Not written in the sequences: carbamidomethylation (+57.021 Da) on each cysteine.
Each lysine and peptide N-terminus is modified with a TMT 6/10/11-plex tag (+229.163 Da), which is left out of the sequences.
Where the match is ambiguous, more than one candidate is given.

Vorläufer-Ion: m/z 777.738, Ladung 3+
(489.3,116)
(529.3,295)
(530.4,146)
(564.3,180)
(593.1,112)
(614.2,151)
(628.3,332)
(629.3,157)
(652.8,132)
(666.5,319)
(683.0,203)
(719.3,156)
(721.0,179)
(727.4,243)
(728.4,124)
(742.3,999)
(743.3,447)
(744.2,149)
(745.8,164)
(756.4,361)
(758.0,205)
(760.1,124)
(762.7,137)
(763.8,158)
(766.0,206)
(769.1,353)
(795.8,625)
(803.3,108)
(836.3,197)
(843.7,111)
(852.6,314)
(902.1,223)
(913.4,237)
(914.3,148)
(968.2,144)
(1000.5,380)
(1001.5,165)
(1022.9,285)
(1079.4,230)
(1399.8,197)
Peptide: GTPEQPQCGFSN(+0.98)AVVQILR, good, 90%
Mods: deamidation on N12; Molecular formula: C98[13C]4H164N27[15N]O32S; Calculated monoisotopic mass: 2330.1892 Da; Protein match: Glutaredoxin-related protein 5, mitochondrial (Glrx5, Q80Y14); Taxon: Mus musculus; Observed mass: 2330.192 Da
Fragment ions: 529.3: y4, 564.3: b8²⁺, 614.2: b4, 628.3: y5, 629.3: y5 iso1, 666.5: b10²⁺, 683.0: y12²⁺, 727.4: y6, 728.4: y6 iso1, 742.3: b5, 743.3: b5 iso1, 795.8: y14²⁺, 803.3: b13²⁺, 852.6: b14²⁺, 902.1: b15²⁺, 913.4: y8, 914.3: y8 iso1, 1000.5: y9, 1001.5: y9 iso1, 1022.9: y18²⁺ or b17²⁺, 1079.4: b18²⁺

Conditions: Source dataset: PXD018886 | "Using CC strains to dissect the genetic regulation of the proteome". The biological source of the sample is Mus musculus. The sample: material: liver; strain: Collaborative Cross inbred strains (mixed); mixed: 10 Collaborative Cross mice of both sexes plus pooled reference channel. The protein sample was treated with trypsin for digestion. How were the spectra acquired? On Orbitrap Fusion Lumos, using CID. MS2 resolution: low (0.5 m/z tolerance).